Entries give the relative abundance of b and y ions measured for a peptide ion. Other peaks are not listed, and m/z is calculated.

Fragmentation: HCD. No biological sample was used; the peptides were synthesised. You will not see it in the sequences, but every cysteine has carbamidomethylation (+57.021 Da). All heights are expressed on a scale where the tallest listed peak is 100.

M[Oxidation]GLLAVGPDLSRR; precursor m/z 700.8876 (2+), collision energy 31
175.1190 <100> (y1)
531.3362 <100> (y4)
318.1482 <80> (b3)
502.2694 <40> (b5)
800.4373 <40> (y7)
205.0641 <20> (b2)
485.7751 <20> (y9^2)
970.5428 <20> (y9)

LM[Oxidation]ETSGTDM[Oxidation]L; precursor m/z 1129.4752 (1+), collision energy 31
261.1267 <100> (b2)
279.1373 <67> (y2)
390.1693 <55> (b3)
394.1642 <44> (y3)
639.2654 <37> (y6)
552.2334 <35> (y5)
491.2170 <33> (b4)
851.3452 <31> (b8)

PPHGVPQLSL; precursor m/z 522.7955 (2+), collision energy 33
713.3729 <100> (b7)
488.2616 <73> (b5)
219.1339 <56> (y2)
357.1901 <42> (b7^2)
826.4570 <34> (b8)
132.1019 <30> (y1)
389.1932 <13> (b4)
293.1608 <11> (b6^2)
913.4890 <9> (b9)
557.3293 <7> (y5)
585.3143 <5> (b6)
110.0706 <4> (immonium H)
332.1717 <3> (b3)
457.2481 <3> (b9^2)
332.2180 <2> (y3)
413.7321 <2> (b8^2)
195.1128 <1> (b2)

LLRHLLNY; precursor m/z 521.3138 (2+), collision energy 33
633.4195 <100> (b5)
746.5035 <89> (b6)
520.3354 <84> (b4)
430.7769 <67> (b7^2)
182.0812 <55> (y1)
317.2134 <54> (b5^2)
373.7554 <45> (b6^2)
296.1241 <40> (y2)
383.2765 <27> (b3)
815.4523 <20> (y6)
260.6714 <9> (b4^2)
227.1754 <8> (b2)
928.5363 <7> (y7)
659.3511 <6> (y5)
409.2082 <4> (y3)
464.7718 <3> (y7^2)

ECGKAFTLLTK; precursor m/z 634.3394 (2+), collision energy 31
248.1605 <100> (y2)
793.4818 <76> (y7)
978.5983 <64> (y9)
569.8181 <56> (y10^2)
147.1128 <51> (y1)
722.4447 <38> (y6)
361.2445 <33> (y3)
290.0805 <27> (b2)
575.3763 <21> (y5)
907.4342 <20> (b8)
1020.5182 <17> (b9)
489.8028 <14> (y9^2)
921.5768 <12> (y8)
474.3286 <11> (y4)
546.2341 <8> (b5)
693.3025 <8> (b6)
347.1020 <7> (b3)
461.2920 <7> (y8^2)
794.3502 <5> (b7)
1121.5659 <5> (b10)
454.2207 <2> (b8^2)
475.1969 <2> (b4)

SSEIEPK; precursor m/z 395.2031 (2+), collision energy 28
244.1656 <100> (y2)
615.3348 <64> (y5)
486.2922 <39> (y4)
175.0713 <32> (b2)
702.3668 <28> (y6)
373.2082 <10> (y3)
147.1128 <7> (y1)
304.1139 <7> (b3)
351.6871 <6> (y6^2)
417.1980 <2> (b4)

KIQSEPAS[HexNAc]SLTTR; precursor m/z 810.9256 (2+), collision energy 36
1035.5317 <100> (y8)
1251.6063 <28> (y10)
1379.6649 <19> (y11)
586.3195 <16> (b5)
1164.5742 <13> (y9)
370.2449 <10> (b3)
867.4418 <5> (y6)
1492.7489 <4> (y12)
276.1666 <3> (y2)
938.4789 <3> (y7)

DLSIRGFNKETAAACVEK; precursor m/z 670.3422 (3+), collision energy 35
147.1128 <100> (y1)
849.4135 <82> (y8)
229.1183 <68> (b2)
580.8066 <65> (b10^2)
677.3287 <56> (y6)
903.4683 <54> (b8)
748.3658 <53> (y7)
606.2916 <47> (y5)
276.1554 <43> (y2)
535.2545 <42> (y4)
375.2238 <34> (y3)
978.4561 <30> (y9)
890.9542 <27> (y16^2)
789.4254 <25> (b7)
316.1503 <23> (b3)
585.3355 <22> (b5)
1031.5632 <19> (b9)
631.3304 <16> (b11^2)
553.7792 <11> (y10^2)
702.3675 <9> (b13^2)
642.3569 <8> (b6)
666.8489 <7> (b12^2)
516.2853 <6> (b9^2)
737.8860 <6> (b14^2)
817.9014 <6> (b15^2)
1160.6058 <6> (b10)
268.1309 <4> (y4^2)
790.8961 <4> (y14^2)
847.4382 <4> (y15^2)
867.4356 <4> (b16^2)
339.1680 <3> (y6^2)
425.2104 <3> (y8^2)
610.8006 <2> (y11^2)

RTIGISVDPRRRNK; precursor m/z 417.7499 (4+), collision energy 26
276.1754 <100> (y6^3)
428.2616 <28> (b4)
413.7596 <25> (y6^2)
564.3232 <25> (y9^2)
842.4730 <23> (b8)
417.2568 <21> (y3)
376.5513 <6> (y9^3)
541.3456 <5> (b5)
520.8073 <4> (y8^2)
147.1128 <3> (y1)
433.2531 <3> (y11^3)
469.9479 <3> (b12^3)
471.2730 <3> (y7^2)
649.3760 <3> (y11^2)
258.1561 <2> (b2)
314.6925 <2> (b6^2)
371.2401 <2> (b3)
620.8653 <2> (y10^2)
507.9622 <1> (b13^3)
628.3777 <1> (b6)

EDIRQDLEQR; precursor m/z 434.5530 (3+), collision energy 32
432.2201 <100> (y3)
303.1775 <96> (y2)
472.7491 <43> (y7^2)
529.2911 <43> (y8^2)
175.1190 <42> (y1)
545.3042 <37> (y4)
586.8046 <18> (y9^2)
660.3311 <14> (y5)
642.3206 <8> (b5)
757.3475 <8> (b6)
788.3897 <6> (y6)
245.0768 <4> (b2)
870.4316 <3> (b7)
273.1557 <2> (y4^2)

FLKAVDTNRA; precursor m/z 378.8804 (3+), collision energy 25
461.2467 <100> (y4)
576.2736 <97> (y5)
437.7407 <95> (y8^2)
494.2827 <85> (y9^2)
746.3792 <76> (y7)
360.1990 <53> (y3)
460.2918 <29> (b4)
675.3420 <27> (y6)
674.3872 <16> (b6)
261.1598 <14> (b2)
337.6972 <14> (b6^2)
559.3602 <14> (b5)
231.1270 <10> (y4^2)
246.1561 <6> (y2)
389.2547 <4> (b3)
288.6404 <3> (y5^2)
388.2211 <2> (b7^2)

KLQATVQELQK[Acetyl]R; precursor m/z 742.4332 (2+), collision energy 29
1114.6215 <100> (y9)
1043.5844 <81> (y8)
1242.6801 <80> (y10)
843.4683 <76> (y6)
942.5367 <51> (y7)
1355.7642 <41> (y11)
715.4097 <28> (y5)
586.3671 <24> (y4)
370.2449 <19> (b3)
621.8437 <18> (y10^2)
175.1190 <17> (y1)
441.2820 <17> (b4)
641.3981 <16> (b6)
473.2831 <15> (y3)
242.1863 <14> (b2)
542.3297 <10> (b5)
345.2245 <9> (y2)
898.4993 <8> (b8)
678.3857 <7> (y11^2)
1011.5833 <6> (b9)
769.4567 <4> (b7)
1309.7474 <4> (b11)
1139.6418 <3> (b10)

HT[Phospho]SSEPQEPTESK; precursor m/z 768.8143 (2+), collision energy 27
915.4418 <100> (y8)
561.2878 <92> (y5)
976.3408 <76> (b8)
622.1868 <73> (b5)
1218.5485 <36> (y11)
319.0802 <29> (b2)
234.1448 <27> (y2)
1303.4838 <15> (b11)
847.2982 <14> (b7)
690.3304 <13> (y6)
1131.5165 <13> (y10)
1399.5625 <12> (y12)
406.1122 <10> (b3)
1044.4844 <10> (y9)
493.1443 <6> (b4)
147.1128 <4> (y1)